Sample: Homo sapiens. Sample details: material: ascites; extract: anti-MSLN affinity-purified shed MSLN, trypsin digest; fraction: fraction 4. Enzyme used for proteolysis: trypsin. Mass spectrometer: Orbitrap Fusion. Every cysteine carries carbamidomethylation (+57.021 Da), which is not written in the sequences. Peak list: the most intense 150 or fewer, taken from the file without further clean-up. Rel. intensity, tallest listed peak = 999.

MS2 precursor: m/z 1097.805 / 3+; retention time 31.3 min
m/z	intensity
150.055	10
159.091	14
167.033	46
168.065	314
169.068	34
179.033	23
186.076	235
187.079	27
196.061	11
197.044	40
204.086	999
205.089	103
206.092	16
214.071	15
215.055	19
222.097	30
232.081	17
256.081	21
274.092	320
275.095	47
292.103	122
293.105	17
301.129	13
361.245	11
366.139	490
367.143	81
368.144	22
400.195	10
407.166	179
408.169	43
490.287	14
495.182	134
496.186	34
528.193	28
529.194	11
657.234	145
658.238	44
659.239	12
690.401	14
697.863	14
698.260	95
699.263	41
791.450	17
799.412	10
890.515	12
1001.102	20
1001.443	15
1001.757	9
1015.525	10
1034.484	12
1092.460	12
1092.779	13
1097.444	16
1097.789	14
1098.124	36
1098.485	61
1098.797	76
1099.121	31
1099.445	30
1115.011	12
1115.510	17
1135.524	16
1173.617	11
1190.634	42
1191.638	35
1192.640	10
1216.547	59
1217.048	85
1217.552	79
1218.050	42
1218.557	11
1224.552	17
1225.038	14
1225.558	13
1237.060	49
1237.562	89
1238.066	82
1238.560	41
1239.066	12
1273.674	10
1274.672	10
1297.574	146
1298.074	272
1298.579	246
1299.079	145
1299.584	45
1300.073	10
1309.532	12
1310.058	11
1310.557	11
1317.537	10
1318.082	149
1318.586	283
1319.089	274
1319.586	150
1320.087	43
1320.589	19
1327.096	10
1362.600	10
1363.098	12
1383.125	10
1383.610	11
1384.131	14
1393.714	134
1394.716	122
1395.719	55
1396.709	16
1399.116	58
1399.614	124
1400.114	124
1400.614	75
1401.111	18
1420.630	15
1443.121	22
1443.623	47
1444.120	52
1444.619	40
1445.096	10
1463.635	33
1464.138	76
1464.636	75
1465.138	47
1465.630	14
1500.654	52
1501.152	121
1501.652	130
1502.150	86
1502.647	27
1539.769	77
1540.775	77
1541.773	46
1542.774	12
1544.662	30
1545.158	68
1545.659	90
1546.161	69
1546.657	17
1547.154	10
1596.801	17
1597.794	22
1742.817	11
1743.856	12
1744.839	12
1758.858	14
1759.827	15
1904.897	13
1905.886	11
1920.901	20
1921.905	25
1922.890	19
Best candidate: WN[Glycan:HexNAc5Hex4Fuc1NeuAc1]VTSLETLK, 90%
PTMs: an N-glycan of composition HexNAc5Hex4Fuc1NeuAc1 on N2; Theoretical neutral mass: 3290.3958 Da; Matched intensity: 42%; Cleavages seen: 5 of 9; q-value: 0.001; Source protein: Mesothelin (MSLN, Q13421); Protein's organism: Homo sapiens; Stretches of unproven order: W1-N2, S5-L6, T8-K10
Peak annotations: y3 at 361.245, y4 at 490.287, y6 at 690.401, y7 at 791.450, y8 at 890.515, b2 at 301.129, b3 at 400.195, HexNAc-2H2O at 168.065, HexNAc-H2O at 186.076, HexNAc at 204.086, NeuAc-H2O at 274.092, NeuAc at 292.103, HexHexNAc at 366.139, Hex2HexNAc at 528.193, HexHexNAcNeuAc at 657.234, Y0 at 1190.634, Y1 at 1393.714, Y1+Fuc at 1539.769, Y2 at 1596.801, Y3 at 1758.858, Y4 at 1920.901, imm. W at 159.091, HexNAc-2H2O iso1 at 169.068, HexNAc-H2O iso1 at 187.079, HexNAc iso1 at 205.089, HexNAc iso2 at 206.092, NeuAc-H2O iso1 at 275.095, NeuAc iso1 at 293.105, HexHexNAc iso1 at 367.143, HexHexNAc iso2 at 368.144, Hex2HexNAc iso1 at 529.194, HexHexNAcNeuAc iso1 at 658.238, HexHexNAcNeuAc iso2 at 659.239, Y0 iso1 at 1191.638, Y0 iso2 at 1192.640, Y1 iso1 at 1394.716, Y1 iso2 at 1395.719, Y1+Fuc iso1 at 1540.775, Y1+Fuc iso2 at 1541.773, Y1+Fuc iso3 at 1542.774, Y2 iso1 at 1597.794, Y4 iso1 at 1921.905